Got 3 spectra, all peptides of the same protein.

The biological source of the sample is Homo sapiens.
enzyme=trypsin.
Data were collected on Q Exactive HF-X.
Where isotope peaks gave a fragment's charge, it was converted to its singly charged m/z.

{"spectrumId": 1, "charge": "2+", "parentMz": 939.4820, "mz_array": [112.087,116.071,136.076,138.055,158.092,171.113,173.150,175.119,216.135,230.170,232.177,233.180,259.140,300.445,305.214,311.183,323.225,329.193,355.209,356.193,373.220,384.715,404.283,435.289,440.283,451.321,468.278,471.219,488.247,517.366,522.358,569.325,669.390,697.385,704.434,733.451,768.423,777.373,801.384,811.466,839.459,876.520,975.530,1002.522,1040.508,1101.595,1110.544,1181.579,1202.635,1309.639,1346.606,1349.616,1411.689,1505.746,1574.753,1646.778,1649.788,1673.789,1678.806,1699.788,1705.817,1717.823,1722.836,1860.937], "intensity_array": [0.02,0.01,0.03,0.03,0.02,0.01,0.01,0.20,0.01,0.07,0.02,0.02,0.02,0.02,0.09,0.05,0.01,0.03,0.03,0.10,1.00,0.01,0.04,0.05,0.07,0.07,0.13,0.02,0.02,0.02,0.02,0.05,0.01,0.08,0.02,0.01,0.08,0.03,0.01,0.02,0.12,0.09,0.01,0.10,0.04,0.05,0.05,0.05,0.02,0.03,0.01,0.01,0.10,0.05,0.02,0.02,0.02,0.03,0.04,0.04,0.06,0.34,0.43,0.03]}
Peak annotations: 175.119 y1 +R, 373.220 y3 +PT, 488.247 y4 +D, 777.373 y7 +TTS, 1110.544 y10 +AYV, 1181.579 y11 +A, 1309.639 y12 +Q, 468.278 b1 +(tmtpro)-Y, 569.325 b2 +T, 697.385 b3 +Q, 768.423 b4 +A, 839.459 b5 +A, 1002.522 b6 +Y, 1101.595 b7 +V, 1202.635 b8 +T, 1505.746 b11 +TSD, 158.092 y1-NH3, 259.140 y2-NH3, 355.209 y3-H2O, 356.193 y3-NH3, 471.219 y4-NH3, 440.283 a1, 669.390 a3, 811.466 a5, 112.087 imm(R-NH3), 136.076 imm(Y), 305.214 whole tag
Shortlist:
1. (tmtpro)-YTQAAYVTTSDPTR, probability 99%

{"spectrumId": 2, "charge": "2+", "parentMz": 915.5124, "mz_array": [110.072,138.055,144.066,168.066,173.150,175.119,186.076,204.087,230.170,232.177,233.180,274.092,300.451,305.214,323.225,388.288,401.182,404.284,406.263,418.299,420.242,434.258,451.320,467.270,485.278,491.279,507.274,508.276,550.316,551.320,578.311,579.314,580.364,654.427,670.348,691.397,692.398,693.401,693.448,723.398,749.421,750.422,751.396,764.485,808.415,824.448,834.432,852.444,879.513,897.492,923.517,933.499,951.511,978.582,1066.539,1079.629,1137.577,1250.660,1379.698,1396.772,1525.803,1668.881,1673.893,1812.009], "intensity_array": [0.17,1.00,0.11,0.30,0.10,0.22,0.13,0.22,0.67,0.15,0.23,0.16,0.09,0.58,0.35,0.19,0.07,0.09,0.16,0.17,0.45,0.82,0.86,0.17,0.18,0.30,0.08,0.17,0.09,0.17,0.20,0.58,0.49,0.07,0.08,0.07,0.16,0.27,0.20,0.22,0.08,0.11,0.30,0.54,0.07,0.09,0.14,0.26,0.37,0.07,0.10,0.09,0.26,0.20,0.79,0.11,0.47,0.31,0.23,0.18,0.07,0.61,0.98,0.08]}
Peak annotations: 451.320 y1 +K(tmtpro), 580.364 y2 +Q(deam), 693.448 y3 +I, 764.485 y4 +A, 879.513 y5 +D, 978.582 y6 +V, 1079.629 y7 +T, 1396.772 y10 +GPY, 434.258 b1 +(tmtpro)-E, 491.279 b2 +G, 751.396 b4 +PY, 852.444 b5 +T, 951.511 b6 +V, 1066.539 b7 +D, 1137.577 b8 +A, 1250.660 b9 +I, 1379.698 b10 +Q(deam), 834.432 b5-H2O, 933.499 b6-H2O, 406.263 a1, 723.398 a4, 824.448 a5, 923.517 a6, 305.214 whole tag
Shortlist:
1. (tmtpro)-EGPYTVDAIQ(deam)K(tmtpro), probability 99%

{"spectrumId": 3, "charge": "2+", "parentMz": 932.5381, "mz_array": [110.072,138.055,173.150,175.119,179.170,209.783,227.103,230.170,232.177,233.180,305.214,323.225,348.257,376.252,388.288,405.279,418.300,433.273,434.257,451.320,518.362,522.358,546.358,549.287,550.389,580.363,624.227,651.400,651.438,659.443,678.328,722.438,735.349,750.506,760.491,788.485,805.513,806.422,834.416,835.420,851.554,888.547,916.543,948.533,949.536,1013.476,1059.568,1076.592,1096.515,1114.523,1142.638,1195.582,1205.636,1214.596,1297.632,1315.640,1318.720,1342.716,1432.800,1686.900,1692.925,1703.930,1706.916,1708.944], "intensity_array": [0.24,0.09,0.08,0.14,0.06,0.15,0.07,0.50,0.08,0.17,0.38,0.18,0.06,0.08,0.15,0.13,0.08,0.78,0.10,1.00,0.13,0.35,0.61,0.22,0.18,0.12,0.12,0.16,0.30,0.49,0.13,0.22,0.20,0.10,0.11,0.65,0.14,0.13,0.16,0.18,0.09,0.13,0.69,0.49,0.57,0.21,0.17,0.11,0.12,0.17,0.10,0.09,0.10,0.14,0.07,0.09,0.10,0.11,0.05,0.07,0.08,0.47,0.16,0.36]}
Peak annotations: 451.320 y1 +K(tmtpro), 522.358 y2 +A, 651.400 y3 +E, 722.438 y4 +A, 948.533 y6 +PQ(deam), 1076.592 y7 +Q, 1205.636 y8 +E, 1318.720 y9 +L, 433.273 b1 +(tmtpro)-Q, 546.358 b2 +L, 659.443 b3 +L, 788.485 b4 +E, 916.543 b5 +Q, 1142.638 b7 +PQ(deam), 1342.716 b9 +AE, 1059.568 y7-NH3, 405.279 a1, 518.362 a2, 760.491 a4, 888.547 a5, 227.103 PQ(deam) internal, 305.214 whole tag, 949.536 y6 isotope
Shortlist:
1. (tmtpro)-QLLEQPQ(deam)AEAK(tmtpro), probability 98%

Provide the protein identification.
Dystrophin (DMD, P11532).